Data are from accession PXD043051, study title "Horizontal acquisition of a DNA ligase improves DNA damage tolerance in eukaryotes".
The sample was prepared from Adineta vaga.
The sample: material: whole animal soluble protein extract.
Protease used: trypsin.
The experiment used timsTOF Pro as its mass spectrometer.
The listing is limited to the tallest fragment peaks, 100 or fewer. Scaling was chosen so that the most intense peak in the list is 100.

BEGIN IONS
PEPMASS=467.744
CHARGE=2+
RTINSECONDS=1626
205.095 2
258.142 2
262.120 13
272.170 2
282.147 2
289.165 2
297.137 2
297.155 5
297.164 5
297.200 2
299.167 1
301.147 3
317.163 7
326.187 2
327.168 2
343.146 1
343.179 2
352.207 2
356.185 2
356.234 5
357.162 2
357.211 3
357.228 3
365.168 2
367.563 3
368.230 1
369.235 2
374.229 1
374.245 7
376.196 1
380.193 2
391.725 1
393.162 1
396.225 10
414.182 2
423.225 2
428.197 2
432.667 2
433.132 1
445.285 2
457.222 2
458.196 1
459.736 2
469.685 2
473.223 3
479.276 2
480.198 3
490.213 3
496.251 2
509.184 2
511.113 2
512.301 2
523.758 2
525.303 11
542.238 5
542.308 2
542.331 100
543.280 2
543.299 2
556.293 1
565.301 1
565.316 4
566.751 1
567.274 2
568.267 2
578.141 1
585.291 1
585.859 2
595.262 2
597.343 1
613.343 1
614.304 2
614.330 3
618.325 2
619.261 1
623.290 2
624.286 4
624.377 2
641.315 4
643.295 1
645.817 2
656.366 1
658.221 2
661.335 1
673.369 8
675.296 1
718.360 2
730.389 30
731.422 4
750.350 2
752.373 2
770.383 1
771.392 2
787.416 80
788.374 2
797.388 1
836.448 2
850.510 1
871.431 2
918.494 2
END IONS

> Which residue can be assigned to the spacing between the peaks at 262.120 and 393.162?
Gap 131.042: methionine (M), residue mass 131.040.

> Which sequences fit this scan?
FGGMPAQVK (almost certain, 99%)

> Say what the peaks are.
205.095	b2
262.120	b3
297.155	internal PAQ
343.146	internal GGMP
357.162	internal GMPA
357.211	y3-17
365.168	a4
374.245	y3
393.162	b4
396.225	internal PAQV
428.197	internal MPAQ
445.285	y4
490.213	b5
525.303	y5-17
542.331	y5
673.369	y6
730.389	y7
770.383	y8-17
787.416	y8
788.374	b8

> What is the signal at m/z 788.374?
mz=788.374; ion=b8; description=the first 8 residues (FGGMPAQV), charge 1+

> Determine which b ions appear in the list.
b2, b3, b4, b5 and b8.

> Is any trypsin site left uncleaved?
None present.